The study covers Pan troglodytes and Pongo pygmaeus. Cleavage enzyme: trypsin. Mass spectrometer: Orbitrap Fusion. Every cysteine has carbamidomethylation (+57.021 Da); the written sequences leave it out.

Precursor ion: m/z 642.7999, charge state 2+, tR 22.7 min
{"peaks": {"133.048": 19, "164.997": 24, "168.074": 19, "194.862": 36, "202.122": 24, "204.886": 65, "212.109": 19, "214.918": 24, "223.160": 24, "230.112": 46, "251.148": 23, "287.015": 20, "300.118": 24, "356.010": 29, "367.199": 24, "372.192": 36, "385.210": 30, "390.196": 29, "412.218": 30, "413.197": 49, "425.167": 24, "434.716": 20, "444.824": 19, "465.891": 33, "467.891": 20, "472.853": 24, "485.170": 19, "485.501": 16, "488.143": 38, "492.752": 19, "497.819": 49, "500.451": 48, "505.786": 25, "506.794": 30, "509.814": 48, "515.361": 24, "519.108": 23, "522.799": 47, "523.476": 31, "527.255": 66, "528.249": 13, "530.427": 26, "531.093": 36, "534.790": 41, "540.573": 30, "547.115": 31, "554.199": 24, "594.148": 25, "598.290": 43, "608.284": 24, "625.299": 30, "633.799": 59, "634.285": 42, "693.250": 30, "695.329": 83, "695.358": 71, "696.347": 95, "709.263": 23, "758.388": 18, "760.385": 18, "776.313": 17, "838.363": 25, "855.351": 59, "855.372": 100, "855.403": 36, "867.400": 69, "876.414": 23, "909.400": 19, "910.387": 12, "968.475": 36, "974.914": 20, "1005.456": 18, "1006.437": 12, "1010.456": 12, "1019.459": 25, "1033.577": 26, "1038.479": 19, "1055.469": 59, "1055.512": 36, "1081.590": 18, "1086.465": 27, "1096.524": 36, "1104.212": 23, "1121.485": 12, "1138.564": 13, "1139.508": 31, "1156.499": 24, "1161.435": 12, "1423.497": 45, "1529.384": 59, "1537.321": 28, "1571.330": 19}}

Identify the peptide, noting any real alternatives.
- QTSLCPAHQDK, 99%

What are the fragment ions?
y3 = 390.196, y4 = 527.255, y5 = 598.290, y7 = 855.372, y9++ = 528.249, b2 = 230.112, y3-H2O = 372.192, y7-NH3 = 838.363, y9-NH3 = 1038.479, y10-NH3 = 1139.508, b3-NH3 = 300.118, b4-H2O = 412.218, b4-NH3 = 413.197, b9-H2O = 1005.456, b9-NH3 = 1006.437, a2 = 202.122, parent-H2O++ = 633.799, parent-NH3++ = 634.285

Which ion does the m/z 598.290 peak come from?
Peak m/z 598.290 -> y5: the last 5 residues (AHQDK), charge 1+.

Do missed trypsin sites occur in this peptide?
None.